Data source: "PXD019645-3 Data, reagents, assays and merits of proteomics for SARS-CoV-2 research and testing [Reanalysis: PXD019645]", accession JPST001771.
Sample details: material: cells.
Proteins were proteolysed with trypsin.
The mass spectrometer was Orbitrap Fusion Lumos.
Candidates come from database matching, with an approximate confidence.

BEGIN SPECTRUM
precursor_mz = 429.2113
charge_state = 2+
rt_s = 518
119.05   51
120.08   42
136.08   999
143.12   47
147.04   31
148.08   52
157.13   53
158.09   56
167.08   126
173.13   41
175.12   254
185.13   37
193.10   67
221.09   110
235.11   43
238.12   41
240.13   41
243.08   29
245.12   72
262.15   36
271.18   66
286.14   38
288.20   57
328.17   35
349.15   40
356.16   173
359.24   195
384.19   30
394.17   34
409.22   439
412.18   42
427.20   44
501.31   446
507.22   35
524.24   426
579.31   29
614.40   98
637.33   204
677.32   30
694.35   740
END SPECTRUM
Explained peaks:
175.12 y1 +R
262.15 y2 +S
409.22 y3 +F
524.24 y4 +D
637.33 y5 +I
694.35 y6 +G
221.09 b2 +YG
158.09 y1-NH3
245.12 y2-NH3
507.22 y4-NH3
677.32 y6-NH3
193.10 a2
235.11 internal FS
286.14 internal GID
120.08 F immonium
136.08 Y immonium
First choice: YGIDFSR
Confidence: confident
Calculated monoisotopic mass: 856.4079 Da
Precursor error: +0.2 ppm
Backbone bonds with an ion: 6 of 6
Residues whose order the peaks leave open: none